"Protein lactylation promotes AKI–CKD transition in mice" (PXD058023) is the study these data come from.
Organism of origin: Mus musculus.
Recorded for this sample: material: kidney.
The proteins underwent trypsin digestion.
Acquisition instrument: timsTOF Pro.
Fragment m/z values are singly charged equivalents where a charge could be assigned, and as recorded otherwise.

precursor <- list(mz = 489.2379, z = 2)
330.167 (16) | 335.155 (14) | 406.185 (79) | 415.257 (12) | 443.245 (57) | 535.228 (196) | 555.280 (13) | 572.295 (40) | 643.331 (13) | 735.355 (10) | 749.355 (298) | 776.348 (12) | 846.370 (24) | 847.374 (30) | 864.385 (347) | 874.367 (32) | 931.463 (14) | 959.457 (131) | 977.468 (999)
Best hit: IDK(+86.04)EAC(+57.02)R
Estimated probability: 90%
Species: Mus musculus | Residues the ladder does not order: C6-R7
Ions assigned: {"y2 +C(+57.02)R": 335.16, "y3 +A": 406.19, "y4 +E": 535.23, "y5 +K(+86.04)": 749.36, "y6 +D": 864.39, "b3 +IDK(+86.04)": 443.25, "b4 +E": 572.30, "b5 +A": 643.33, "y6-H2O": 846.37, "y6-NH3": 847.37, "a3": 415.26, "precursor": 977.47, "int DK(+86.04)": 330.17}